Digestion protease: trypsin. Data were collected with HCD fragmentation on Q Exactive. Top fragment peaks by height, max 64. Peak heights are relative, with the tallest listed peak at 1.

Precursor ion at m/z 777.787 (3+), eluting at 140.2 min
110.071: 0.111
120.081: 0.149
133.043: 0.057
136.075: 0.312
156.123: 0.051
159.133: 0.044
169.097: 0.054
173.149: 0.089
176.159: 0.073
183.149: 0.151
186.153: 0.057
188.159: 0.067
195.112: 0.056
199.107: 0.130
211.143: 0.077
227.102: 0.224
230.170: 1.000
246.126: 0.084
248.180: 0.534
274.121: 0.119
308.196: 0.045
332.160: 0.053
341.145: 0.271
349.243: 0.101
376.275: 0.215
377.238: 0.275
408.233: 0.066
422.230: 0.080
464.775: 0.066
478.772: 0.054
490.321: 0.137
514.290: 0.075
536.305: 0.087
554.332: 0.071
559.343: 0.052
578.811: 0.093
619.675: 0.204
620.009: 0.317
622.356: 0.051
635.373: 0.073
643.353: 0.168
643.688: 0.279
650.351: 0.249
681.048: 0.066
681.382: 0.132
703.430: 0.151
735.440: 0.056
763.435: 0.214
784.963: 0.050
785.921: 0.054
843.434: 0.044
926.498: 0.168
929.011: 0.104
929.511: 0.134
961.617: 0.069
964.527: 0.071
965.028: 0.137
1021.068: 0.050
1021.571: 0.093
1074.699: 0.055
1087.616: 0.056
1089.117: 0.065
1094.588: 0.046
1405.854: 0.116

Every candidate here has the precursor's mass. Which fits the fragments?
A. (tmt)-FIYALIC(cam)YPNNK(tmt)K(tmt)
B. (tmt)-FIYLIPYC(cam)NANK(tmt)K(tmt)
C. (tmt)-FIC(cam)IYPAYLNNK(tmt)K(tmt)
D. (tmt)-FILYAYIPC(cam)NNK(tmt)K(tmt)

(tmt)-FIC(cam)IYPAYLNNK(tmt)K(tmt), listed as C. How many b and y ions does each candidate match? 4 for A, 3 for B, 12 for C and 4 for D.

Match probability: 99%
Assigned peaks: 120.081 Imm-F | 133.043 Imm-C(cam) | 136.075 Imm-Y | 230.170 tag ion | 332.160 internal YPA | 349.243 a1 | 376.275 y1 | 377.238 b1 | 490.321 b2 | 622.356 a3 | 650.351 b3 | 703.430 y8++ | 735.440 a4 | 763.435 b4 | 784.963 y9++ | 926.498 b5 | 961.617 y4 | 1074.699 y5 | 1094.588 b7 | 1405.854 y8